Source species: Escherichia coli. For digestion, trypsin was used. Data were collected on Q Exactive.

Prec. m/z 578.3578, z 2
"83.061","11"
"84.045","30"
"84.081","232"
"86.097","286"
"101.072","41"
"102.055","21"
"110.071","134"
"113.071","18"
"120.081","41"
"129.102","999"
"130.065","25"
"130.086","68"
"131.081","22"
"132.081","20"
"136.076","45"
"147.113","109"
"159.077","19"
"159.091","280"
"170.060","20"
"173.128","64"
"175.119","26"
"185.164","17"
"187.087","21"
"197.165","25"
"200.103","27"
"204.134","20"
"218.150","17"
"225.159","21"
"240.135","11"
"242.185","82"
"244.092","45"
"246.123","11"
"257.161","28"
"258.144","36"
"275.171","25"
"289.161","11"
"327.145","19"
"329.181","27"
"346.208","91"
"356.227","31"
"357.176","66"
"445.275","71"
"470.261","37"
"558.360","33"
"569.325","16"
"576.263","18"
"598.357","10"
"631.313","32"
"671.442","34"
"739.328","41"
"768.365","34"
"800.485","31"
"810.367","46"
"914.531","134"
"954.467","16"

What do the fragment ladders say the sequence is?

Precursor record: m/z 578.3578 | charge 2+ | neutral mass 1154.701 Da.

Series: y; read from: C-terminus; start: water plus a proton (19.018):
y1 147.113: +128.095 = K
y2 275.171: +128.058 = Q
y3 346.208: +71.037 = A
y4 445.275: +99.067 = V
y5 558.360: +113.085 = L/I
y6 671.442: +113.082 = L/I
y7 800.485: +129.043 = E
y8 914.531: +114.046 = N
Delta mass, final y ion to intact peptide (MH+): 241.18 = perhaps K + L/I (order unknown)

b ions in order from the N-terminus, measured from a proton (1.007):
b2 242.185: +241.178 = perhaps K + L/I (order unknown)
b3 356.227: +114.042 = N
b5 598.357: +242.130 = perhaps E + L/I, or K + N (order unknown)

So far the sequence reads <gap 241.178>NELLVAQK, with masses in place of the unread parts. Read L as L or I.

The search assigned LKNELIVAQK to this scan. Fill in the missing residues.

Gap 241.178 -> LK (241.179)
Peptide mass: 1154.702 Da (calculated).

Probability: 0.99
Peak assignments:
84.05,immonium E-H2O
84.08,immonium K-NH3
86.10,immonium L/I
101.07,immonium Q
102.06,immonium E
129.10,y1-H2O
130.09,y1-NH3
147.11,y1
225.16,b2-NH3
242.19,b2
257.16,y2-H2O
258.14,y2-NH3
275.17,y2
329.18,y3-NH3
346.21,y3
356.23,b3
357.18,int NEL
445.28,y4
470.26,int NELI
558.36,y5
598.36,b5
671.44,y6
800.49,y7
914.53,y8